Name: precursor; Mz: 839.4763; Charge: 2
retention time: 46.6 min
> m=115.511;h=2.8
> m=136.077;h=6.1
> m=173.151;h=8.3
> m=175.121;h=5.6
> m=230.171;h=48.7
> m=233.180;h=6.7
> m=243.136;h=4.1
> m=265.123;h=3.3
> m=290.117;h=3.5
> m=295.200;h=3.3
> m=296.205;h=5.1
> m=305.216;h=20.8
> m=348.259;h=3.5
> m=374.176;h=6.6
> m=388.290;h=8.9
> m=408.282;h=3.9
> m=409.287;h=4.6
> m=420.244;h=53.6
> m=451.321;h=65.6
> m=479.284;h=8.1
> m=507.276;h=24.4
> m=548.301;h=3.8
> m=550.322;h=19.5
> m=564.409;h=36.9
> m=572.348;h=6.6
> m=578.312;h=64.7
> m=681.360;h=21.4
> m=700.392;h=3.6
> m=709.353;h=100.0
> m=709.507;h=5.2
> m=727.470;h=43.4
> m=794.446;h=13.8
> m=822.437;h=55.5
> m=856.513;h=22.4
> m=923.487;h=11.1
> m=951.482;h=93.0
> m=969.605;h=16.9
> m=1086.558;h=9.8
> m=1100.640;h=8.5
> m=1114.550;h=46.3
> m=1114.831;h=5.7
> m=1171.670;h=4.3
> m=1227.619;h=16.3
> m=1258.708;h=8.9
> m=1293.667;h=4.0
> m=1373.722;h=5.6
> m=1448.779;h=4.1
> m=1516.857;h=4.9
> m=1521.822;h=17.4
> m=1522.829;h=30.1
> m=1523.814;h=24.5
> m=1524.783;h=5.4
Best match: [TMTpro]-DSAMLEYLK[TMTpro]
Reliability: 99%
PTMs: a TMTpro tag on the N-terminus and a TMTpro tag on K9
Elemental formula: C63[13C]14H126N12[15N]4O22S
Calculated monoisotopic mass: 1676.9304 Da
Share of listed intensity explained: 78%
Bonds covered: 8 of 8
Protein: Ezrin (Ezr, P26040)
Neutral mass: 1676.938 Da
Marked peaks:
mz,ion
136.077,immonium Y
243.136,int LE
290.117,int SAM
305.216,intact tag
374.176,int MLE
420.244,b1
451.321,y1
479.284,a2
507.276,b2
550.322,a3
564.409,y2
578.312,b3
681.360,a4
709.353,b4
727.470,y3
794.446,a5
822.437,b5
856.513,y4
923.487,a6
951.482,b6
969.605,y5
1086.558,a7
1100.640,y6
1114.550,b7
1171.670,y7
1227.619,b8
1258.708,y8

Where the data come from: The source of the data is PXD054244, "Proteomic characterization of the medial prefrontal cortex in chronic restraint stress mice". Material from Mus musculus was analysed. The protease used was trypsin. For these measurements the instrument was Orbitrap Fusion Lumos.